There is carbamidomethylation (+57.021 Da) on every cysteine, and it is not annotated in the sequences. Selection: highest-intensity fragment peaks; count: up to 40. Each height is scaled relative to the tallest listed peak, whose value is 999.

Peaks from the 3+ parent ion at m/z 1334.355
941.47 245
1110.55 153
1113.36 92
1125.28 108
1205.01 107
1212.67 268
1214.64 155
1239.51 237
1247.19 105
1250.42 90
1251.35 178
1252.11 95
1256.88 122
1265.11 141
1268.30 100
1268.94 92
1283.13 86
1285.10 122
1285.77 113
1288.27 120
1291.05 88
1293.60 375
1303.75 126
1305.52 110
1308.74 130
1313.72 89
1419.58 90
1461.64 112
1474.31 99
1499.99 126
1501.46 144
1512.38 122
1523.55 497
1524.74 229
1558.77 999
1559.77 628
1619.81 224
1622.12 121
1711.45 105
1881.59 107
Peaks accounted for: y12 = 1523.55 | b17++ = 941.47 | b23++ = 1239.51 | b24++ +P = 1288.27 | b30+++ = 1113.36 | b34+++ = 1285.77 | b10-H2O = 1214.64 | b11-H2O = 1313.72 | y12 isotope = 1524.74
Candidates:
#1 YRGEEEPFHSVGLPIGLPLSSVIPYTHFDVQFLEK, tentative, 60%
#2 anything else, tentative, 40%
Precursor neutral mass: 4000.043 Da

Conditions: The digest was prepared with trypsin. Method used for fragmentation: CID. Fragment tolerance: 0.5 m/z.